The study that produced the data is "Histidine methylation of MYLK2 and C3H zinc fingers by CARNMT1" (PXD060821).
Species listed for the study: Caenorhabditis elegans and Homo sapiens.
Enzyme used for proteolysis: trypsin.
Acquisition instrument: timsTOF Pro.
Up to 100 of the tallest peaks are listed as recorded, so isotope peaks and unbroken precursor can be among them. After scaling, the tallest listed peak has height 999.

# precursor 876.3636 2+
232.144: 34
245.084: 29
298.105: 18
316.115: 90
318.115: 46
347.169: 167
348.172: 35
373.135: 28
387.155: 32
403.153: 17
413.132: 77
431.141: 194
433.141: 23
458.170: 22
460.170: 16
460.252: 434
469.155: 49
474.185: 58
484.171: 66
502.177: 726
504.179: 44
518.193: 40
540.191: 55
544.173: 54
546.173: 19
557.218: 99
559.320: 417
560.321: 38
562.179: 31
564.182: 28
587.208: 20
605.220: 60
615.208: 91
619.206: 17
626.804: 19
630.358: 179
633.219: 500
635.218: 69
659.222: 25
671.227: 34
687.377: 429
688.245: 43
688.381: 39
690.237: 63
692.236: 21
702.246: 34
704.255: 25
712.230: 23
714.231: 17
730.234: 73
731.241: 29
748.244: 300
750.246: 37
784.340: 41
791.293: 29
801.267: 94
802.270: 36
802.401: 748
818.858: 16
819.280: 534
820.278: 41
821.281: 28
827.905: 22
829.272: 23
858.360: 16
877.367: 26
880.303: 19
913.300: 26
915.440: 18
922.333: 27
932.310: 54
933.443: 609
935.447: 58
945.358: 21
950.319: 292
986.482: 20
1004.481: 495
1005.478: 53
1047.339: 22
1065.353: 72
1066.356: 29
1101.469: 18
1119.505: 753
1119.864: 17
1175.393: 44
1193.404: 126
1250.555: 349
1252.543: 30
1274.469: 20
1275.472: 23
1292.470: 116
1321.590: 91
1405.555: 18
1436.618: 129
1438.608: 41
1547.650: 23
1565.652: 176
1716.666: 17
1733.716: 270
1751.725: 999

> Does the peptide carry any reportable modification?
None.

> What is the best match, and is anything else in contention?
DAEDAMDAMDGAVLDGR (99%)

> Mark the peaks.
232.14 [y2], 298.11 [b3-H2O], 316.12 [b3], 347.17 [y3], 348.17 [y3 isotope], 413.13 [b4-H2O], 431.14 [b4], 433.14 [int. DAMD], 460.25 [y4], 474.19 [a5], 484.17 [b5-H2O], 502.18 [b5], 559.32 [y5], 560.32 [y5 isotope], 605.22 [a6], 615.21 [b6-H2O], 630.36 [y6], 633.22 [b6], 687.38 [y7], 688.38 [y7 isotope], 730.23 [b7-H2O], 731.24 [b7-H2O isotope], 748.24 [b7], 801.27 [b8-H2O], 802.27 [b8-H2O isotope], 802.40 [y8], 818.86 [y16^2], 819.28 [b8], 820.28 [b8 isotope], 821.28 [b8 2nd isotope], 915.44 [y9-H2O], 922.33 [a9], 932.31 [b9-H2O], 933.44 [y9], 950.32 [b9], 986.48 [y10-H2O], 1004.48 [y10], 1005.48 [y10 isotope], 1047.34 [b10-H2O], 1065.35 [b10], 1066.36 [b10 isotope], 1119.51 [y11], 1175.39 [b12-H2O], 1193.40 [b12], 1250.56 [y12], 1274.47 [b13-H2O], 1275.47 [b13-H2O isotope], 1292.47 [b13], 1321.59 [y13], 1405.56 [b14], 1436.62 [y14], 1547.65 [y15-H2O], 1565.65 [y15], 1751.73 [precursor]

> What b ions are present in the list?
b3, b4, b5, b6, b7, b8, b9, b10, b12, b13 and b14.

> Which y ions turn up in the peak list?
y2, y3, y4, y5, y6, y7, y8, y9, y10, y11, y12, y13, y14, y15 and y16.